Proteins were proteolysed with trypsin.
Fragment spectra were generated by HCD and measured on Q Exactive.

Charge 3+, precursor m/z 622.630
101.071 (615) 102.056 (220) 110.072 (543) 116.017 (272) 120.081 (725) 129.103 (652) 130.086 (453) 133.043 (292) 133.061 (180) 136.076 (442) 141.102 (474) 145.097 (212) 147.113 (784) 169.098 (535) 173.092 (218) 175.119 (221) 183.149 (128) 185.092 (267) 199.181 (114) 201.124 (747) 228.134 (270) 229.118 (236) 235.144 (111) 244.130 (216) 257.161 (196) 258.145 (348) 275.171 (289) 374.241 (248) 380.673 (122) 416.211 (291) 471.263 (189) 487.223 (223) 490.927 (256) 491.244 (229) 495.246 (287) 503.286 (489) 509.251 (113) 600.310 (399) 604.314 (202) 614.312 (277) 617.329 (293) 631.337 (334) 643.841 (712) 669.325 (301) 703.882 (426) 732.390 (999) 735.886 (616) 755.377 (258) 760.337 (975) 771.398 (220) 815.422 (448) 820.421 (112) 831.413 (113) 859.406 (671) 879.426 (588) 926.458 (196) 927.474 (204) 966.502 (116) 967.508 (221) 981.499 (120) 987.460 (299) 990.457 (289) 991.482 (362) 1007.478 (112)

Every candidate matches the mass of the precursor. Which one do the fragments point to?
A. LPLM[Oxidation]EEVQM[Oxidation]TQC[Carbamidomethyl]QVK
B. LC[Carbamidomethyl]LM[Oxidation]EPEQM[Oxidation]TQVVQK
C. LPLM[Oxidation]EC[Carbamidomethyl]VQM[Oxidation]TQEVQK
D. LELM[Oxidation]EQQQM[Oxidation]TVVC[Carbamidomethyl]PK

C
Count the b and y ions that match: 4 for A, 4 for B, 13 for C and 1 for D.

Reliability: near certain
Assigned peaks: y6 (732.39), b6 (760.34), y1 (147.11), b7 (859.41), y1-H2O (129.10), Q immonium (101.07), y7 (879.43), y4 (503.29), y1-NH3 (130.09), y7-CH4SO (815.42), b5 (600.31), y2-NH3 (258.15), y5 (631.34), b8 (987.46), C(cam) immonium (133.04), y2 (275.17), y8-NH3 (990.46), y8-H2O²⁺ (495.25), y5-NH3 (614.31), y3 (374.24), internal-PLM[Oxidation]E (487.22), E immonium (102.06), y2-H2O (257.16), b4 (471.26), a2 (183.15), a7 (831.41), y8 (1007.48)